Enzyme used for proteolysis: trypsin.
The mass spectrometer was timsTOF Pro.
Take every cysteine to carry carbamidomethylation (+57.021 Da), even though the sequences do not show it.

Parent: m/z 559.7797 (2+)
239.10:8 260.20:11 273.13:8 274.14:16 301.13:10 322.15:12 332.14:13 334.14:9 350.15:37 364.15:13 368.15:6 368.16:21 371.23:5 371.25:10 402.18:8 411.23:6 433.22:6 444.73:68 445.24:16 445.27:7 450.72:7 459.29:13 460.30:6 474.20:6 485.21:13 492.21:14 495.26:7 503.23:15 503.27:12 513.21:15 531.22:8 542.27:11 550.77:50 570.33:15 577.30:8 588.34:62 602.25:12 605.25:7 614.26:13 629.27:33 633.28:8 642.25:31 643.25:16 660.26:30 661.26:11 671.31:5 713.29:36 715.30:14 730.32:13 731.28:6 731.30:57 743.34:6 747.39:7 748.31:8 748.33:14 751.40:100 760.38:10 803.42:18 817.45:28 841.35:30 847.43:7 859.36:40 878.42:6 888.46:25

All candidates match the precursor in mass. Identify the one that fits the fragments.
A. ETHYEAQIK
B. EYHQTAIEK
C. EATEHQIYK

Selected: A, ETHYEAQIK. Tally of matched b and y ions: 12 for A, 2 for B and 1 for C.

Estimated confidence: very strong
Marked peaks: {"260.20": "y2+", "273.13": "int. HY-CO", "301.13": "int. HY", "350.15": "b3-H2O+", "364.15": "int. YEA", "368.16": "b3+", "371.23": "y3-NH3+", "402.18": "int. THY", "444.73": "y7++", "459.29": "y4+", "492.21": "int. YEAQ", "495.26": "y8++", "503.23": "a4+", "513.21": "b4-H2O+", "531.22": "b4+", "550.77": "parent-H2O++", "570.33": "y5-H2O+", "588.34": "y5+", "642.25": "b5-H2O+", "660.26": "b5+", "713.29": "b6-H2O+", "731.30": "b6+", "751.40": "y6+", "841.35": "b7-H2O+", "859.36": "b7+", "888.46": "y7+"}